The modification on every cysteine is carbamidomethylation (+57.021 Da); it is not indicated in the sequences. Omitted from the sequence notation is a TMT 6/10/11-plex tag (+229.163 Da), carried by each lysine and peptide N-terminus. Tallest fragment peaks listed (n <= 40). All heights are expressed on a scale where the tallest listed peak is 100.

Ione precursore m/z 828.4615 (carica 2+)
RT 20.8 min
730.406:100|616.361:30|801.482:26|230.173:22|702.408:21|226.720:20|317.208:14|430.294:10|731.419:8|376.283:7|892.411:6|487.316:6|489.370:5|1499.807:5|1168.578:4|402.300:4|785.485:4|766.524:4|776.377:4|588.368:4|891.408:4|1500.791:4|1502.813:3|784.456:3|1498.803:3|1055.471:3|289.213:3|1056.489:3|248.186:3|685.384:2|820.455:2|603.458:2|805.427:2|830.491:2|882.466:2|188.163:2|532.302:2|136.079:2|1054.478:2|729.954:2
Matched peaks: 136.08: Imm-Y; 230.17: cleaved tag; 289.21: a1; 317.21: b1; 376.28: y1; 489.37: y2; 532.30: b3; 776.38: b5; 891.41: b6; 1054.48: b7
Putative peptide: SSQEDDYILK
Est. probability: 0.90
PTMs: only the fixed ones; Molecular formula: C67[13C]8H120N14[15N]2O25; Precursor mass error: +16.0 ppm; Intensity explained: 18%; Neutral mass: 1654.908 Da; Order not fixed by the main ion series: S2-Q3, E4-D5

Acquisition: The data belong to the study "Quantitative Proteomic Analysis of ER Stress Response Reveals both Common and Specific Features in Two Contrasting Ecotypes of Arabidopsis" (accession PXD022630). Derived from Arabidopsis thaliana. Sample details: material: whole seedlings. Digested with trypsin. Instrument: Q Exactive (fragmentation by HCD).